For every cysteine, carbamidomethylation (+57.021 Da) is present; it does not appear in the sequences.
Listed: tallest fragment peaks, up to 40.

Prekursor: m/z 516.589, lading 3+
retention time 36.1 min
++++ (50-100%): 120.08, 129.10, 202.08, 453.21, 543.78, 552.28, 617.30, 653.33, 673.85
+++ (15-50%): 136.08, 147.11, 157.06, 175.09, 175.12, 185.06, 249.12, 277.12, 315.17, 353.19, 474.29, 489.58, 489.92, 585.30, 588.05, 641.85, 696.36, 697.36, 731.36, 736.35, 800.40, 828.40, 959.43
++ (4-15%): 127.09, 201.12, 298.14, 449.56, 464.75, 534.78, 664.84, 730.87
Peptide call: SNLM[Oxidation]GTKFTVYDR
Confidence: very high, 99%
Modified residues: oxidation on M4; Formula: C67H106N18O22S; Monoisotopic mass: 1546.7450 Da; Species: Homo sapiens; Order not fixed by the main ion series: G5-T6, Y11-D12
Peak annotations: 202.08: b2, 673.85: y11 2+, 617.30: y10 2+, 453.21: y3, 653.33: y5, 120.08: imm. F, 543.78: y9 2+, 552.28: y4, 800.40: y6, 175.12: y1, 641.85: y11-CH4SO 2+, 585.30: y10-CH4SO 2+, 249.12: internal-FT, 185.06: b2-NH3, 136.08: imm. Y, 315.17: b3, 201.12: internal-TV, 464.75: y7 2+, 664.84: y11-H2O 2+, 730.87: y12 2+, 298.14: b3-NH3, 534.78: y9-H2O 2+, 449.56: y11 3+

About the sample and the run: The analysed material came from Homo sapiens. The protease used was trypsin. Peptide fragmentation: HCD.